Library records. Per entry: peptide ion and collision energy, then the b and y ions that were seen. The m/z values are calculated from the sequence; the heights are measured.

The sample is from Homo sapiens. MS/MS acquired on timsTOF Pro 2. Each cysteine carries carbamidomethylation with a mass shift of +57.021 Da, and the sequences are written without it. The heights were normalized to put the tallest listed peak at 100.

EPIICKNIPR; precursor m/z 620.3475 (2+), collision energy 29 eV
385.256/79 (y3)
499.299/71 (y4)
627.394/100 (y5)
787.424/65 (y6)
855.439/57 (b7)
900.508/65 (y7)
1013.592/53 (y8)

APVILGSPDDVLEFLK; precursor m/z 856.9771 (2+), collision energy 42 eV
268.166/100 (b3)
381.250/45 (b4)
407.265/41 (y3)
494.334/42 (b5)
536.308/51 (y4)
551.355/31 (b6)
638.387/57 (b7)
649.392/43 (y5)
850.467/37 (b9)
863.487/21 (y7)
965.494/25 (b10)
1075.567/27 (y9)
1162.599/24 (y10)
1219.620/32 (y11)
1306.689/18 (b13)
1332.705/34 (y12)
1445.789/38 (y13)

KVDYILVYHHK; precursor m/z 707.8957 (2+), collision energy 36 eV
284.172/46 (y2)
421.231/100 (y3)
584.294/53 (y4)
619.345/56 (b5)
683.362/91 (y5)
732.429/94 (b6)
796.446/88 (y6)
831.497/50 (b7)
909.531/59 (y7)
994.561/41 (b8)
1072.594/34 (y8)
1131.620/53 (b9)
1187.621/57 (y9)
1286.689/75 (y10)

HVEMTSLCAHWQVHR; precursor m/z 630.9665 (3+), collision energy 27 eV
237.135/49 (b2)
497.218/61 (b4)
539.305/33 (y4)
547.259/53 (y8²⁺)
583.758/86 (b10²⁺)
603.801/50 (y9²⁺)
685.297/49 (b6)
725.384/41 (y5)
740.827/67 (b12²⁺)
798.381/22 (b7)
827.883/100 (y13²⁺)
862.443/65 (y6)
877.417/57 (y14²⁺)
933.480/31 (y7)
1029.449/46 (b9)
1206.595/40 (y9)

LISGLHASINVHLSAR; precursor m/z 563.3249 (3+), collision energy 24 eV
333.188/50 (y3)
446.272/69 (y4)
503.788/100 (b10²⁺)
583.331/56 (y5)
602.831/76 (y11²⁺)
731.400/79 (y14²⁺)
779.441/82 (b8)
796.442/58 (y7)
909.526/24 (y8)
1067.596/41 (y10)
1105.636/44 (b11)

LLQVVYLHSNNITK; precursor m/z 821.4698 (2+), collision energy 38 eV
227.175/59 (b2)
248.160/100 (y2)
355.234/52 (b3)
361.245/79 (y3)
454.302/84 (b4)
475.287/55 (y4)
553.371/46 (b5)
589.330/63 (y5)
676.362/65 (y6)
716.434/47 (b6)
813.421/40 (y7)
829.518/27 (b7)
926.505/35 (y8)
966.577/50 (b8)
1089.569/82 (y9)
1167.652/43 (b10)
1188.637/61 (y10)
1281.695/27 (b11)
1287.706/60 (y11)
1495.827/51 (b13)

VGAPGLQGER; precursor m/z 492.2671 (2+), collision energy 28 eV
602.326/12 (y5)
659.347/22 (y6)
756.400/100 (y7)
827.437/18 (y8)
884.458/18 (y9)

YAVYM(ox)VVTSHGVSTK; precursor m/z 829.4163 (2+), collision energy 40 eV
235.108/100 (b2)
491.282/41 (y5)
497.239/83 (b4)
628.341/100 (y6)
644.275/28 (b5)
715.373/61 (y7)
743.343/11 (b6)
816.421/84 (y8)
915.489/67 (y9)
1014.558/66 (y10)
1161.593/13 (y11)

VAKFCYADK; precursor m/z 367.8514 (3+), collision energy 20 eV
262.140/45 (y2)
333.177/53 (y3)
466.221/44 (y7²⁺)
496.240/16 (y4)
501.739/100 (y8²⁺)
606.307/38 (b5)
656.271/32 (y5)
803.339/81 (y6)

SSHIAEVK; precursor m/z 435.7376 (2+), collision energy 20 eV
312.130/23 (b3)
375.224/20 (y3)
425.214/20 (b4)
446.261/100 (y4)
496.251/24 (b5)
559.345/44 (y5)
696.404/24 (y6)
724.362/20 (b7)
783.436/25 (y7)

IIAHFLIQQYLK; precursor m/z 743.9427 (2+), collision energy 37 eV
260.197/100 (y2)
435.271/47 (b4)
551.319/21 (y4)
582.340/73 (b5)
679.377/83 (y5)
808.508/19 (b7)
905.545/23 (y7)
1052.614/37 (y8)
1064.625/69 (b9)
1227.688/16 (b10)
1260.710/31 (y10)

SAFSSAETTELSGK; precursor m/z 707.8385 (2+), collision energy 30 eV
306.145/86 (b3)
533.293/57 (y5)
551.246/100 (b6)
634.341/63 (y6)
781.336/72 (b8)
864.431/57 (y8)
1109.532/56 (y11)
1211.543/59 (b12)
1256.600/45 (y12)

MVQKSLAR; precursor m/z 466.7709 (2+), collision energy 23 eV
231.116/4 (b2)
246.156/4 (y2)
359.175/8 (b3)
359.240/7 (y3)
446.272/51 (y4)
487.270/5 (b4)
574.302/2 (b5)
574.367/56 (y5)
687.386/2 (b6)
702.426/100 (y6)
758.423/8 (b7)
801.494/18 (y7)